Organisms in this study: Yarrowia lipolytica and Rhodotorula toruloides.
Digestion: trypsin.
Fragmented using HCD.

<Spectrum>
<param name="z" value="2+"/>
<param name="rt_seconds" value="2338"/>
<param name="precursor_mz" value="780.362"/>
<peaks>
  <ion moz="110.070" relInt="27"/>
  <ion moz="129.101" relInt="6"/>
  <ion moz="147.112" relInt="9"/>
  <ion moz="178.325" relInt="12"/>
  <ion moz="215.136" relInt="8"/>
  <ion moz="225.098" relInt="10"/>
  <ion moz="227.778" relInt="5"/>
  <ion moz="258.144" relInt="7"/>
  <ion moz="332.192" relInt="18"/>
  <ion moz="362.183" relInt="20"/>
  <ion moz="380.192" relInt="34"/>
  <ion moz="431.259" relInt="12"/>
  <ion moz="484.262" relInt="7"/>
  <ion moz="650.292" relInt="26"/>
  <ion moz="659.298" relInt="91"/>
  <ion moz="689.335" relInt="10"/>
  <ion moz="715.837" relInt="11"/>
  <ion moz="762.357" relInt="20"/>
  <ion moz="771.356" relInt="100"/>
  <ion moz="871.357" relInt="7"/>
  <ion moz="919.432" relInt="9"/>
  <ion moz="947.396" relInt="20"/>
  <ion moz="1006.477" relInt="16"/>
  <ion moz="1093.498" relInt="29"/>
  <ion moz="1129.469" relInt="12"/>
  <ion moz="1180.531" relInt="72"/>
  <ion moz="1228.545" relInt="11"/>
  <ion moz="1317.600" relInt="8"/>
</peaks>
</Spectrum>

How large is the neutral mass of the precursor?
M = (m/z − 1.00728) × 2 = 1558.709 Da.

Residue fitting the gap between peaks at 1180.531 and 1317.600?
The gap is 137.069, which matches histidine (H), residue mass 137.059.

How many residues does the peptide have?
Length: 14 residues.

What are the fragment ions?
Imm-H = 110.070, y1-H2O = 129.101, y1 = 147.112, a2 = 215.136, int(HS) = 225.098, y2-NH3 = 258.144, y3 = 332.192, b3-H2O = 362.183, b3 = 380.192, y4 = 431.259, y12-H2O^2+ = 650.292, y12^2+ = 659.298, y6 = 689.335, y13^2+ = 715.837, prec-H2O^2+ = 771.356, y8 = 919.432, y9 = 1006.477, y10 = 1093.498, b10 = 1129.469, y11 = 1180.531, b11 = 1228.545, y12 = 1317.600

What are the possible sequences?
ELHSSSTEEEVGQK
Confidence: 99%
Alternatives: nothing close

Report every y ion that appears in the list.
y1, y3, y4, y6, y8, y9, y10, y11, y12 and y13.

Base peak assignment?
The signal at m/z 771.356 corresponds to prec-H2O^2+, namely the whole peptide after loss of water.